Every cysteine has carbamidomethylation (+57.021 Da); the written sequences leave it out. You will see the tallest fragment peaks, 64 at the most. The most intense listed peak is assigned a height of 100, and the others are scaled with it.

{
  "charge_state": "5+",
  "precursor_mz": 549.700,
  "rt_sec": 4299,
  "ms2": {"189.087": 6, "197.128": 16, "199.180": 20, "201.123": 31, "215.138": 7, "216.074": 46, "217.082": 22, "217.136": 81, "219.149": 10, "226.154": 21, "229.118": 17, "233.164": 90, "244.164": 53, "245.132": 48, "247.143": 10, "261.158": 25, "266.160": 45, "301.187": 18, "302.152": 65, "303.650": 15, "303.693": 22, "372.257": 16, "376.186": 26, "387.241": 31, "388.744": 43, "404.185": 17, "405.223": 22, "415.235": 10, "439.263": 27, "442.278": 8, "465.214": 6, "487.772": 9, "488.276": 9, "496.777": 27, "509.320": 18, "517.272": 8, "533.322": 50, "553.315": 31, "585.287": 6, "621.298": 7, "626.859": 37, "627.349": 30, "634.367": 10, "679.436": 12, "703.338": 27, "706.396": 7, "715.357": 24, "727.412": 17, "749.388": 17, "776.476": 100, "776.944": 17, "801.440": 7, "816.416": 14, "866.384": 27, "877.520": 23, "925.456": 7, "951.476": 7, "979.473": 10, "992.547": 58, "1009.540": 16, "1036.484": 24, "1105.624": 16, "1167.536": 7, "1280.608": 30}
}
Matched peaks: 244.164: y2 +PK | 372.257: y3 +K | 509.320: y4 +H | 679.436: y6 +GI | 776.476: y7 +P | 388.744: y7++ | 877.520: y8 +T | 439.263: y8++ | 992.547: y9 +D | 496.777: y9++ | 1105.624: y10 +I | 553.315: y10++ | 626.859: y11++ +F | 245.132: b2 +IM | 302.152: b3 +G | 415.235: b4 +I | 1280.608: b11 | 226.154: y2-H2O | 487.772: y9-H2O++ | 925.456: b16-H2O++ | 217.136: a2 | 387.241: a4 | 189.087: internal-TD-CO | 201.123: internal-ID-CO | 217.082: internal-TD | 219.149: internal-VF-CO | 229.118: internal-ID | 233.164: internal-FI-CO | 247.143: internal-VF | 261.158: internal-FI | 266.160: internal-HK | 376.186: internal-FID | 405.223: internal-PGIH | 465.214: internal-MGIY | 488.276: y9-H2O++ isotope
Top candidate: IMGIYTTDKEQIVFIDTPGIHKPK
Posterior probability: 0.99
Alternatives: none
Elemental formula: C126H202N30O36S
Theoretical neutral mass: 2743.4619 Da
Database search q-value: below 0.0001
Neutral mass: 2743.464 Da
Order not fixed by the main ion series: I1-M2, Y5-Q11, I12-V13, G19-I20, P23-K24

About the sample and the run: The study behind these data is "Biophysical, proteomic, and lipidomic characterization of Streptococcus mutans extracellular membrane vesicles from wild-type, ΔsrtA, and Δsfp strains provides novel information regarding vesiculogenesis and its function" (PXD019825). Species of origin: Streptococcus mutans serotype C. Bligh and Dyer protein extraction, trypsin/Lys-C digestion, nanoLC on C18 with a 260 min gradient, Q Exactive HF Orbitrap, label-free, data-dependent acquisition. Digestion: trypsin. Spectra were acquired on Q Exactive HF.